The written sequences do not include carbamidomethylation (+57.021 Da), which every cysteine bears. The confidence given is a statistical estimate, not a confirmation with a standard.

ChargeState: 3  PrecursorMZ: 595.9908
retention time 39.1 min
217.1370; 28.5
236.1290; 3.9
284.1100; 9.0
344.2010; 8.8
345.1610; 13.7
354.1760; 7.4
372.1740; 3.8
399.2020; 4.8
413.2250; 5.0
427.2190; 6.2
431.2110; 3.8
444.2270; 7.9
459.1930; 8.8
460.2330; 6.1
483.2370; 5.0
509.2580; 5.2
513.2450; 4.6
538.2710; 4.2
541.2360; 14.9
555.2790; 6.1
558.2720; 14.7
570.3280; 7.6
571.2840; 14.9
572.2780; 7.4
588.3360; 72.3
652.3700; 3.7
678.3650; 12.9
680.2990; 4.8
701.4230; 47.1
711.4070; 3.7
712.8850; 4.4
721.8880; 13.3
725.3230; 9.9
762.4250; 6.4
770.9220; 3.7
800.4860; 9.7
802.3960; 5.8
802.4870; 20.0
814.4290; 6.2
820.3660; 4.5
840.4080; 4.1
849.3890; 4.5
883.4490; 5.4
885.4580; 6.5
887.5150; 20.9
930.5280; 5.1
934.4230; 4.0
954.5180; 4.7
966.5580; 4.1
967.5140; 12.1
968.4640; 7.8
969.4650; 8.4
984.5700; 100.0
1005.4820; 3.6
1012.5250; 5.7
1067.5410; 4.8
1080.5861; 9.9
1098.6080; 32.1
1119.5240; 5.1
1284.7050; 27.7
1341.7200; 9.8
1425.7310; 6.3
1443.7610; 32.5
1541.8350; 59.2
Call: MIVSAWNPSVLPDTKK (50%) or MLVSAWNPSVLPDTKK (50%)
Peak labels (best match):
- 217.1370: a2
- 344.2010: b3
- 413.2250: b4-H2O
- 427.2190: internal-LPDT
- 444.2270: internal-VSAW
- 570.3280: y5-H2O
- 588.3360: y5
- 678.3650: y12++
- 701.4230: y6
- 712.8850: y13-H2O++
- 721.8880: y13++
- 762.4250: y14-H2O++
- 800.4860: y7
- 802.3960: b7
- 887.5150: y8
- 966.5580: y9-H2O
- 968.4640: b9-H2O
- 969.4650: b9-NH3
- 984.5700: y9
- 1067.5410: b10-H2O
- 1080.5861: y10-H2O
- 1098.6080: y10
- 1284.7050: y11
- 1425.7310: y13-NH3
- 1541.8350: y14

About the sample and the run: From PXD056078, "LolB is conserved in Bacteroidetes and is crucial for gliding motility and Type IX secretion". The sample under study is from Flavobacterium johnsoniae. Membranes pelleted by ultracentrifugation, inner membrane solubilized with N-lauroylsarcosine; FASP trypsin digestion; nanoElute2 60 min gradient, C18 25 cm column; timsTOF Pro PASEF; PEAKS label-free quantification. Protease used: trypsin. The instrument in this experiment was timsTOF Pro.